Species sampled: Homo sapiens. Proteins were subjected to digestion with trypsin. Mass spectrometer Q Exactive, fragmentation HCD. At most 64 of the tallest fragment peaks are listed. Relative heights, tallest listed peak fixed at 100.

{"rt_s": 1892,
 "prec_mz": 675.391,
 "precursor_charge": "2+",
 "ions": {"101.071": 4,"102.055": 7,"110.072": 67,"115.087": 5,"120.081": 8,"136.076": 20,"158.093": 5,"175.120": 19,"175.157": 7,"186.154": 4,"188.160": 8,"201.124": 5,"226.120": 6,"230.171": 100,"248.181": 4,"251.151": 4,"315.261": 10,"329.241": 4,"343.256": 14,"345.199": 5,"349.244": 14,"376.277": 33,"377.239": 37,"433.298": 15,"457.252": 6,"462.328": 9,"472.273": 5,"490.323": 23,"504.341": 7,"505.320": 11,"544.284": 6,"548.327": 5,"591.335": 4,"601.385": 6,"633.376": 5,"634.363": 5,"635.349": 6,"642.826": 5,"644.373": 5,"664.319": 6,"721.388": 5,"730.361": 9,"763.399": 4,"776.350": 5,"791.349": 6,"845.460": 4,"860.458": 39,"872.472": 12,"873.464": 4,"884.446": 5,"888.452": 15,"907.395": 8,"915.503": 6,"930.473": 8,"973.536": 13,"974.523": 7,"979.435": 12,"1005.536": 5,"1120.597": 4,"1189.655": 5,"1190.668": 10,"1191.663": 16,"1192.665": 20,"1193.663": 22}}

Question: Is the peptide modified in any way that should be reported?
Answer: Yes, it bears a TMT 6/10/11-plex tag on the N-terminus and a TMT 6/10/11-plex tag on K7.

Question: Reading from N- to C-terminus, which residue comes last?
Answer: Lysine, written K.

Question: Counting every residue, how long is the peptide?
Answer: 7 residues in total.

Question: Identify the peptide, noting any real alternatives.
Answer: [+229.1629]-FLPEEEK[+229.1629]
Probability: 99%

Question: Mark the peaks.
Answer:
- y1+, 376.277
- y2+, 505.320
- y3+, 634.363
- y4+, 763.399
- y5+, 860.458
- y6+, 973.536
- b1+, 377.239
- b2+, 490.323
- b5+, 845.460
- a1+, 349.244
- a2+, 462.328
- immonium E, 102.055
- immonium F, 120.081
- whole tag, 230.171